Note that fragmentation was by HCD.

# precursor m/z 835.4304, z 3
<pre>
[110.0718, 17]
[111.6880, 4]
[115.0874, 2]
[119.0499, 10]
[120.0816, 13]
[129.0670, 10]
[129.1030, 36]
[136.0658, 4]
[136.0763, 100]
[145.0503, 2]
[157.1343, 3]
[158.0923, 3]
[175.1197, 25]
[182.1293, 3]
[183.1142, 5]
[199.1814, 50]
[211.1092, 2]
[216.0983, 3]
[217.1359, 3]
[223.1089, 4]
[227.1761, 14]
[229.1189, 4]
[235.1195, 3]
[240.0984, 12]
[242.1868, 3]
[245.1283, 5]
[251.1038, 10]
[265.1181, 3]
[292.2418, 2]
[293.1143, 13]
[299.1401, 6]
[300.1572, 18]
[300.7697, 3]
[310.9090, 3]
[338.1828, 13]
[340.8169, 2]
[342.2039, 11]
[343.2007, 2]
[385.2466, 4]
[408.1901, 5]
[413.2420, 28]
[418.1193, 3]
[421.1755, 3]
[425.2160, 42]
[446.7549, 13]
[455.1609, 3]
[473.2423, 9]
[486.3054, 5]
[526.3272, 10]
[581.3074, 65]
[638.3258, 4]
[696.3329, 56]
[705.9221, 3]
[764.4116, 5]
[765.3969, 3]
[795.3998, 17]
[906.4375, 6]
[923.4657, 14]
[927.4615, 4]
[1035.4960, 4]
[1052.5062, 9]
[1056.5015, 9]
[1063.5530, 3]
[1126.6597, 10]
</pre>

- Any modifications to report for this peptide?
  The answer is no.

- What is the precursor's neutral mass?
  Applying (m/z − 1.00728) × 3 yields 2503.269 Da.

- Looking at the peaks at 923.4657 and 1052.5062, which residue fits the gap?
  Here the gap is 129.0405, a match for glutamate (E) with its residue mass of 129.0426.

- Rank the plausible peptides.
  IIDAIKPFLDYYEQVDGVSYR
Confidence: near certain

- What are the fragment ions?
  120.0816 imm. F; 136.0763 imm. Y; 158.0923 y1-NH3; 175.1197 y1; 199.1814 a2; 217.1359 int(PF-CO); 223.1089 int(SY-CO); 227.1761 b2; 229.1189 int(ID); 242.1868 int(IK); 245.1283 int(PF); 251.1038 int(SY); 265.1181 int(YE-CO); 293.1143 int(YE); 300.1572 int(IDA); 338.1828 y2; 342.2039 b3; 385.2466 a4; 408.1901 y3-NH3; 413.2420 b4; 421.1755 int(YEQ); 425.2160 y3; 473.2423 int(PFLD); 526.3272 b5; 581.3074 y5; 696.3329 y6; 795.3998 y7; 906.4375 y8-NH3; 923.4657 y8; 1052.5062 y9; 1126.6597 b10